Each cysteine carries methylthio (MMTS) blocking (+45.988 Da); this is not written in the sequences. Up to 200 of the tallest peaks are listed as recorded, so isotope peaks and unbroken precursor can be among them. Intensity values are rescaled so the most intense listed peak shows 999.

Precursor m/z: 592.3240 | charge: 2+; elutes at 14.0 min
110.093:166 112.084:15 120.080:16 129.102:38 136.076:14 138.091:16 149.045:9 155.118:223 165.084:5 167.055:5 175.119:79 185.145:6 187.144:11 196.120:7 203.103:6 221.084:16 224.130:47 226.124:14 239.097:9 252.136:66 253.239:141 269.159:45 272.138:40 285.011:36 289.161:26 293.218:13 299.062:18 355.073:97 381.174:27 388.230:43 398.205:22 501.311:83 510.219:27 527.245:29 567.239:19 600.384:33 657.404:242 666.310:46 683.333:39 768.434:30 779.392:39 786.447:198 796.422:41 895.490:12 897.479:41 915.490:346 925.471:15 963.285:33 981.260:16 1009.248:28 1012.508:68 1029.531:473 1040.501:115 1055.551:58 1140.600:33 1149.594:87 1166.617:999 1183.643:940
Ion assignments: y1 +R (175.119); y2 +N (289.161); y3 +V (388.230); y4 +I (501.311); y5 +V (600.384); y6 +G (657.404); y7 +E (786.447); y8 +E (915.490); y9 +N (1029.531); b1 +[Delta:H(2)C(2)]-K (155.118); b2 +N (269.159); b3 +E (398.205); b4 +E (527.245); b6 +GV (683.333); b7 +I (796.422); b8 +V (895.490); y2-17 (272.138); y7-18 (768.434); y8-18 (897.479); y9-17 (1012.508); b2-17 (252.136); b3-17 (381.174); b4-17 (510.219); b5-17 (567.239); b6-17 (666.310); b7-17 (779.392); p (1183.643)
Proposed sequence: [Delta:H(2)C(2)]-KNEEGVIVNR (90%)
PTMs: an acetaldehyde adduct on the N-terminus
Calculated mass: 1182.6357 Da
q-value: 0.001
Observed mass: 1182.633 Da

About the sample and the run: This one is from Arabidopsis thaliana. Conditions of this sample: extract: anti-GFP immunoprecipitation. The digesting enzyme was trypsin. Instrument: Orbitrap Exploris 480.